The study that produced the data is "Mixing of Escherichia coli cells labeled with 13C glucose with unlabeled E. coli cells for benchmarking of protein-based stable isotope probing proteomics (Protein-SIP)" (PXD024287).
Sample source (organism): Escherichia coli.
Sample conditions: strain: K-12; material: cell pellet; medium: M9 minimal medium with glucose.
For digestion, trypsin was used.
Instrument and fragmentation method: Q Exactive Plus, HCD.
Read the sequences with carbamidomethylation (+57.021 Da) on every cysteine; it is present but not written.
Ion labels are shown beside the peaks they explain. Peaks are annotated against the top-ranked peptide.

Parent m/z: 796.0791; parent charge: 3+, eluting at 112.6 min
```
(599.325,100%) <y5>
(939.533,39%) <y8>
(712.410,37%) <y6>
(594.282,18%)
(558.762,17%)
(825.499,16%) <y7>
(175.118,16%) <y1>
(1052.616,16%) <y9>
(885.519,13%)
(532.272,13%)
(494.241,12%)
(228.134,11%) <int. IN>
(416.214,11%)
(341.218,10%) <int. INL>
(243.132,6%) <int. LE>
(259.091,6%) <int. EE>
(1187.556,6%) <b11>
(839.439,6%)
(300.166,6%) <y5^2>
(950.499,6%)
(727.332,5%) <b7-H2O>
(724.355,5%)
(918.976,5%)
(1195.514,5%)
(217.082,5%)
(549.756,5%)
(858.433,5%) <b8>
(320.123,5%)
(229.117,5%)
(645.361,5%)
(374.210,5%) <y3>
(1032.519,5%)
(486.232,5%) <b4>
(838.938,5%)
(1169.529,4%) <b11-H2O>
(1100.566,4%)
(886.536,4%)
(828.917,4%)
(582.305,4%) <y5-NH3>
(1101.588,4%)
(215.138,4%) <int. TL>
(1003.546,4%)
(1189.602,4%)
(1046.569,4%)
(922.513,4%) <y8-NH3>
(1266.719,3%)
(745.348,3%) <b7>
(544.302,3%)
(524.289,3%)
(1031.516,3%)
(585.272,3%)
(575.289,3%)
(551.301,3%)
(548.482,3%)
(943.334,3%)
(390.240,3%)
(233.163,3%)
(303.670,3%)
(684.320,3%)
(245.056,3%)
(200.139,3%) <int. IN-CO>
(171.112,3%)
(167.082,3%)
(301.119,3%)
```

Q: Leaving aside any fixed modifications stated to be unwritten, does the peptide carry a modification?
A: No.

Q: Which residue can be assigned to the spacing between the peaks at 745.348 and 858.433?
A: A difference of 113.085 is observed; it matches leucine or isoleucine (L/I), residue mass 113.084.

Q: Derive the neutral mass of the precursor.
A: 2385.215 Da, calculated as (m/z − 1.00728) × 3.

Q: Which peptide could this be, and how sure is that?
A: QQTQSATLEEAFINLLPQAQR
ID confidence: strong

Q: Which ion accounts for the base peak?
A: m/z 599.325 is y5: the last 5 residues (PQAQR), charge 1+.

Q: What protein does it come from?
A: Ribosome-associated ATPase (rbbA, P37624), residues 237 to 257.

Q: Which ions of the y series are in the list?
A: y1, y3, y5, y6, y7, y8 and y9.

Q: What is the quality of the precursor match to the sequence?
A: m/z (calc) = 796.0836; error = -5.6 ppm.